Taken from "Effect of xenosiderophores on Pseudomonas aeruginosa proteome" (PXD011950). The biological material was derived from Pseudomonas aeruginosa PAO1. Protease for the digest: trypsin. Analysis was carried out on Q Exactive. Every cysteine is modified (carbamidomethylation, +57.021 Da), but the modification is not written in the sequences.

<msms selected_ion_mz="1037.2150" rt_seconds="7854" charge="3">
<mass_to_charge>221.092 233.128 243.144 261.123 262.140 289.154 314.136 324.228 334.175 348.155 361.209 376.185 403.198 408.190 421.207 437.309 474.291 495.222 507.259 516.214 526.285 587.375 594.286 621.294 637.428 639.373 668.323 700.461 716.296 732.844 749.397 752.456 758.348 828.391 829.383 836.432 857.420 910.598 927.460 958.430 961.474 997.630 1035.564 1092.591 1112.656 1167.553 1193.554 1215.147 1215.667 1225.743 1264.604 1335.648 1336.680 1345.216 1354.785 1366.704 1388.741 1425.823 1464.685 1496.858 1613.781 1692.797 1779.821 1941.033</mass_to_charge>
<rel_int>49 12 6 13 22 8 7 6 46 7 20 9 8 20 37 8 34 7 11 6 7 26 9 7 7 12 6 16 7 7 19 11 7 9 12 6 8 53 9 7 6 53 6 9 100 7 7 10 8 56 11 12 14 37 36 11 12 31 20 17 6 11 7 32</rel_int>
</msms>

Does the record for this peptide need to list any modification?
The answer is no.

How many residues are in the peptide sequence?
Length: 28 residues.

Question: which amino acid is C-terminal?
Lysine, symbol K.

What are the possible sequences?
GYLSPYFVNKPDTMAAELDSPLLLLVDK - confident

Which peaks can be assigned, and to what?
1112.656: y_10, 1225.743: y_11, 997.630: y_9, 910.598: y_8, 221.092: b_2, 334.175: b_3, 421.207: b_4, 1345.216: y_24++, 1354.785: y_12, 474.291: y_4, 1941.033: y_18, 1425.823: y_13, 587.375: y_5, 262.140: y_2, 408.190: int PYF, 361.209: y_3, 749.397: int PYFVNK, 1496.858: y_14, 700.461: y_6, 261.123: int PY, 1388.741: y_25++, 233.128: int PY-CO, 1366.704: b_25-NH3++, 507.259: int PYFV, 1215.147: y_22++, 828.391: b_7, 927.460: b_8, 403.198: b_4-H2O, 437.309: int PLLL, 495.222: int SPYF, 314.136: int PDT, 348.155: int SPY, 324.228: int PLL, 243.144: int NK, 516.214: int PDTMA, 1613.781: b_14